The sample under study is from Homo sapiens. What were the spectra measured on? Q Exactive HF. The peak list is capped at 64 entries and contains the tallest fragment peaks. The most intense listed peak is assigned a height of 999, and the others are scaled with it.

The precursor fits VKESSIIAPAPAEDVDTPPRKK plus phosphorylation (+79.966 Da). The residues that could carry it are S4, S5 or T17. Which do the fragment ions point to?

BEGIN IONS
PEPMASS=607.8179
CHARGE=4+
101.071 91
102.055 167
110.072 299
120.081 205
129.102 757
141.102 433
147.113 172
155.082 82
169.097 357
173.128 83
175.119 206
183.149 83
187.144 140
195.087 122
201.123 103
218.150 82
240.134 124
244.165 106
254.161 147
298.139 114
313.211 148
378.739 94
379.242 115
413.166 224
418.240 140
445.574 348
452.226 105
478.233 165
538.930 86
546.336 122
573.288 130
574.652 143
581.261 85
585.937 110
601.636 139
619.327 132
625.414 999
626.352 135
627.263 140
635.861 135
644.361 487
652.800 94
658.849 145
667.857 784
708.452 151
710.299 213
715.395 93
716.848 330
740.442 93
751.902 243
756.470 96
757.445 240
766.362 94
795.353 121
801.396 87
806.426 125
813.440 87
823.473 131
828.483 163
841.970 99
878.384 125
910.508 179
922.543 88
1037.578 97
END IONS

ion(s): b6 at 644.361, y12^2+ at 716.848 and b7 at 757.445 | fits: T17 | does not fit: S5. Judged by b6 at 644.361, y12^2+ at 716.848 and b7 at 757.445, the fit is to T17 and not to S4. Site assignment: T17 (VKESSIIAPAPAEDVDT(+79.97)PPRKK).

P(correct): 0.99
Peak annotations: 102.055 immonium E; 129.102 y1-H2O; 141.102 internal AP-CO; 147.113 y1; 169.097 internal AP; 173.128 internal SI-CO; 201.123 internal SI; 240.134 internal APA; 254.161 internal PR; 298.139 internal PAE; 313.211 y5^2+; 413.166 internal PAED; 452.226 y7-H2O^2+; 478.233 y12^3+; 581.261 internal PAPAED; 619.327 y11-H3PO4^2+; 625.414 y5; 626.352 b6-H2O; 627.263 internal PAEDVD; 644.361 b6; 667.857 y12-H3PO4^2+; 708.452 y6-H3PO4; 716.848 y12^2+; 751.902 y14-H3PO4^2+; 757.445 b7; 806.426 y6; 823.473 y7-H3PO4; 828.483 b8; 922.543 y8-H3PO4; 1037.578 y9-H3PO4